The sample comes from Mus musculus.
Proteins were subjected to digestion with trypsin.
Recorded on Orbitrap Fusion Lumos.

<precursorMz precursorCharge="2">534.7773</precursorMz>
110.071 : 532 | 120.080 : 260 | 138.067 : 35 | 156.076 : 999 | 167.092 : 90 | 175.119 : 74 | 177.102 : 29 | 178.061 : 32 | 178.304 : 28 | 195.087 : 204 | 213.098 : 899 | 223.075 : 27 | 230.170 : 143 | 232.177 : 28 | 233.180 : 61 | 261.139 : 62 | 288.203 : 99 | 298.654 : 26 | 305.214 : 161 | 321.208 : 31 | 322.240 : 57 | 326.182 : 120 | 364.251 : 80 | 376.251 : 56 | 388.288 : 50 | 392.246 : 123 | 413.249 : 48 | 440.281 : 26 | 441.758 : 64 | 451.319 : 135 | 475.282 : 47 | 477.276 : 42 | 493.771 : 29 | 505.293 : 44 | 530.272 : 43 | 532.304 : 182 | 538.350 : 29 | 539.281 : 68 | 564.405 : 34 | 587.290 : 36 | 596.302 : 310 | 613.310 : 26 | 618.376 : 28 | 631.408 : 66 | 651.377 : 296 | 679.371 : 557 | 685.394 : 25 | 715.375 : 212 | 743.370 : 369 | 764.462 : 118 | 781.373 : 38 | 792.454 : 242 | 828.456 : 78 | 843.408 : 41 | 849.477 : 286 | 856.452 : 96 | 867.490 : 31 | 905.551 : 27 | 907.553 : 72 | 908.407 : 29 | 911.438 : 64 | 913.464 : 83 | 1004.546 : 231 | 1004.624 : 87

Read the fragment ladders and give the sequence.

The precursor has m/z 534.7773 and charge 2+, which gives a neutral mass of 1067.540 Da.

y fragments, read from the C-terminus, starting with one water and one proton (19.018):
y1 156.076: +137.058 = H
y2 213.098: +57.022 = G
y3 326.182: +113.084 = L/I
y5 530.272: +204.090 = perhaps F + G (order unknown)
How far from the last y ion to MH+? 538.28 = perhaps C + M, or M(+15.99) + S, after taking off the terminal +304.21 (order unknown)

b series read N-terminus first; origin at a proton (1.007):
b1 392.246: +391.239 = S with the terminal +304.21
b2 539.281: +147.035 = M(+15.99)
b3 596.302: +57.021 = G
b4 743.370: +147.068 = F
b5 856.452: +113.082 = L/I
Step from the final b ion to the whole peptide (MH+ - H2O): 194.08 = perhaps G + H (order unknown)

Assigned peptide [+304.2071]-SM[+15.9949]GFIGH, theoretical mass 1067.539 Da. The masses do not tell L from I, so that choice is not read from the ladders.

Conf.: almost certain
Matched peaks: 110.071: immonium H, 120.080: immonium F, 138.067: y1-H2O+, 156.076: y1+, 195.087: y2-H2O+, 213.098: y2+, 305.214: tag ion, 326.182: y3+, 364.251: a1+, 392.246: b1+, 475.282: b2-CH4SO+, 530.272: y5+, 532.304: b3-CH4SO+, 539.281: b2+, 596.302: b3+, 613.310: y6-CH4SO+, 679.371: b4-CH4SO+, 715.375: a4+, 743.370: b4+, 792.454: b5-CH4SO+, 828.456: a5+, 849.477: b6-CH4SO+, 856.452: b5+